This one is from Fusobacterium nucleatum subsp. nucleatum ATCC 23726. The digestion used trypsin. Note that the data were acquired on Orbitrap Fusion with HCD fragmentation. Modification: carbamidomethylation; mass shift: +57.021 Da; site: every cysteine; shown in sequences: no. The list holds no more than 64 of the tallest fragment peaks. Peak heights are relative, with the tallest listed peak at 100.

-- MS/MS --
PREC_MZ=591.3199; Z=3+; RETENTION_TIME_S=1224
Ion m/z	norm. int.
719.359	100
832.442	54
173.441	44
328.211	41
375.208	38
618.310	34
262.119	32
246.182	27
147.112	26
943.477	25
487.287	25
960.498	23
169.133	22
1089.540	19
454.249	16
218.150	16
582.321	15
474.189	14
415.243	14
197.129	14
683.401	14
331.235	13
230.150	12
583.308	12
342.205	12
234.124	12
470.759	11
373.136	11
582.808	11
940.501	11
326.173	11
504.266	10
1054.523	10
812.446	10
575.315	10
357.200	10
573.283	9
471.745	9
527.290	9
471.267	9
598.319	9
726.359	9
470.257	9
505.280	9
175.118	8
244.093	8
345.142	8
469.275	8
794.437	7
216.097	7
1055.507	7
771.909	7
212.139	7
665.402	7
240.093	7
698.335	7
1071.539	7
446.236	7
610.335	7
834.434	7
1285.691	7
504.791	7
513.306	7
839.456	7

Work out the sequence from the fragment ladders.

Precursor (3+) at m/z 591.3199: neutral mass 1770.938 Da.

Beginning at water plus a proton (19.018), read the y ions from the C-terminus:
y1 147.112: +128.094 = K
y2 246.182: +99.070 = V
y4 504.266: +258.084 = possibly E + E
y5 618.310: +114.044 = N
y6 719.359: +101.049 = T
y7 832.442: +113.083 = L/I
y8 960.498: +128.056 = Q
y9 1089.540: +129.042 = E
Subtracting the last y ion from MH+: 682.41 = residues not identified by this step

With a proton (1.007) as the starting point, the b ladder from the N-terminus reads:
b2 230.150: +229.143 = a gap that may be K + T (this step gives no order)
b4 487.287: +257.137 = a gap that may be E + K, or R + T (this step gives no order)
b6 683.401: +196.114 = a gap that may be P + V (this step gives no order)
b7 812.446: +129.045 = E
b8 940.501: +128.055 = Q

That gives [229.143][257.137][196.114]EQLTN[258.084]VK; these steps do not settle the rest. Any L could be I.

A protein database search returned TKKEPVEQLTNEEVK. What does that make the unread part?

229.143: TK, 229.143 by calculation
257.137: KE, 257.138 by calculation
196.114: PV, 196.121 by calculation
258.084: EE, 258.085 by calculation
The whole peptide comes to 1770.936 Da, against 1770.938 measured.

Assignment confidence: 99%
Ion assignments: y1 at 147.112 | int. PV-CO at 169.133 | int. PV at 197.129 | b2-H2O at 212.139 | int. TN at 216.097 | b2 at 230.150 | int. NE at 244.093 | y2 at 246.182 | int. EPV at 326.173 | b6 2+ at 342.205 | int. TNE at 345.142 | int. NEE at 373.136 | b4-H2O at 469.275 | b4-NH3 at 470.257 | b8 2+ at 470.759 | y8-H2O 2+ at 471.745 | b4 at 487.287 | y4 at 504.266 | y5 at 618.310 | b6-H2O at 665.402 | b6 at 683.401 | y6 at 719.359 | y13 2+ at 771.909 | b7-H2O at 794.437 | b7 at 812.446 | y7 at 832.442 | b8 at 940.501 | y8-NH3 at 943.477 | y8 at 960.498 | y9-H2O at 1071.539 | y9 at 1089.540